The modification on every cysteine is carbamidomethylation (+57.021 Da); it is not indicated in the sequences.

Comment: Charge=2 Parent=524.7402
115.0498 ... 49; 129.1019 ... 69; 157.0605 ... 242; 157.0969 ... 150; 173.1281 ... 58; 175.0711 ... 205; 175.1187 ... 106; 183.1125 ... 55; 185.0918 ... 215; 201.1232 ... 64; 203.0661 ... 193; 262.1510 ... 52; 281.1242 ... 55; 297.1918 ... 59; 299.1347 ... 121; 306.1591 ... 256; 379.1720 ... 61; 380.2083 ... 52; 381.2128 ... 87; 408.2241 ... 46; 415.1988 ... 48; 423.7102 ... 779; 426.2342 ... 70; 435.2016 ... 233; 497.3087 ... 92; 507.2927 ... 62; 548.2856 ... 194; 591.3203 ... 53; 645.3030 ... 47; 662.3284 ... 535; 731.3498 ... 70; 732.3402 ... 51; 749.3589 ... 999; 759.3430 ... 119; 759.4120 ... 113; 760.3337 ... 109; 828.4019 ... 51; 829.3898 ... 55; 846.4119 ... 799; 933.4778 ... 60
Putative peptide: SDPSNIEMR (99%)
Modifications: none; Elemental formula: C41H69N13O17S; Monoisotopic mass: 1047.4655 Da; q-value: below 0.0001; From protein: Uncharacterized protein (Fjoh_1080, A5FL04); Residues: 92-100; Organism: Flavobacterium johnsoniae; Residues whose order the peaks leave open: S1-D2
Explained peaks: 157.0969 (internal PS-28) | 175.0711 (a2) | 175.1187 (y1) | 185.0918 (internal PS) | 203.0661 (b2) | 281.1242 (internal PSN-18) | 299.1347 (internal PSN) | 306.1591 (y2) | 415.1988 (y7-17^2+) | 423.7102 (y7^2+) | 435.2016 (y3) | 548.2856 (y4) | 645.3030 (y5-17) | 662.3284 (y5) | 731.3498 (y6-18) | 732.3402 (y6-17) | 749.3589 (y6) | 828.4019 (y7-18) | 829.3898 (y7-17) | 846.4119 (y7)

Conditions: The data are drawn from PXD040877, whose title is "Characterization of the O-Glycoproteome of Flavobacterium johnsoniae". This sample is of Flavobacterium johnsoniae UW101 origin. Sample details: strain: UW101; extract: SDS-PAGE gel bands, trypsin digest. Enzyme: trypsin. For these measurements the instrument was Orbitrap Fusion Lumos.